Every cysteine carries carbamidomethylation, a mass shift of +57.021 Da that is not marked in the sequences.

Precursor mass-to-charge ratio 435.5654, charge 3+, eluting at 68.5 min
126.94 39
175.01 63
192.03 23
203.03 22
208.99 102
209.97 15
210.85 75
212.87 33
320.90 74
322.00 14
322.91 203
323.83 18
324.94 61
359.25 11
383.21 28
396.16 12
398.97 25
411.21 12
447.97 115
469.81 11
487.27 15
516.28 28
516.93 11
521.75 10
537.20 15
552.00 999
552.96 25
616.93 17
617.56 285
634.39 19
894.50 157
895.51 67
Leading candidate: AMAHPYFQVLK
Reliability: near certain, 99%
PTMs: none; Molecular formula: C62H93N15O14S; Precursor error: -0.3 ppm; Share of listed intensity explained: 69%; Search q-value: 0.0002; Source protein: Casein kinase II subunit alpha (cka1, P40231); Observed mass: 1303.674 Da
Identified fragments: 175.01 a_2, 203.03 b_2, 383.21 a_4, 447.97 y_7++, 516.28 y_8++, 552.00 y_9++, 617.56 y_10++, 634.39 y_5, 894.50 y_7, 895.51 y_7 isotope

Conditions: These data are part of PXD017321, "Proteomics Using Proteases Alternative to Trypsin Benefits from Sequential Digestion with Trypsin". The sample was taken from Schizosaccharomyces pombe OY26. Tandem mass spectra were obtained on LTQ Orbitrap Elite by means of CID fragmentation. Expect fragment mass errors of up to 0.5 m/z.